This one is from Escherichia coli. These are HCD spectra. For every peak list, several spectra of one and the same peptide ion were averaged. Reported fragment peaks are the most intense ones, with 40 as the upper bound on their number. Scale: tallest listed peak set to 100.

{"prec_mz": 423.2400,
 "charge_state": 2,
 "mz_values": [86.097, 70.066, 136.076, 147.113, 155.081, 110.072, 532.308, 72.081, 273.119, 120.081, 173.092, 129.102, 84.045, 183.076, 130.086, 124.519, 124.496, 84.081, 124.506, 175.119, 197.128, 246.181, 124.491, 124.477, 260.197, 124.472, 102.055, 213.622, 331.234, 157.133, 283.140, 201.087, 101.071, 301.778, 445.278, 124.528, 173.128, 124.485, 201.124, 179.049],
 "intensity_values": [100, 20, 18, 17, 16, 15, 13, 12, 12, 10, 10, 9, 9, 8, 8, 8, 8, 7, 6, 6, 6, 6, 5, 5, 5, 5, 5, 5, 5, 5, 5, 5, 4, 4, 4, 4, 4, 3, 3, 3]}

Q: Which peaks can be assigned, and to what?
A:
y1 +K	147.113
y2 +L	260.197
y3 +A	331.234
y4 +N	445.278
y5 +S	532.308
b2 +EA	201.087
y1-H2O	129.102
y1-NH3	130.086
b2-H2O	183.076
a1	102.055
a2	173.092
int. LS-CO	173.128
int. LS	201.124
int. SNA	273.119
imm. E-H2O	84.045
imm. K-NH3	84.081
imm. L/I	86.097

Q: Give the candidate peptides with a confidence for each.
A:
1) EALSNALK, 99%

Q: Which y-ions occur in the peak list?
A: y1, y2, y3, y4 and y5.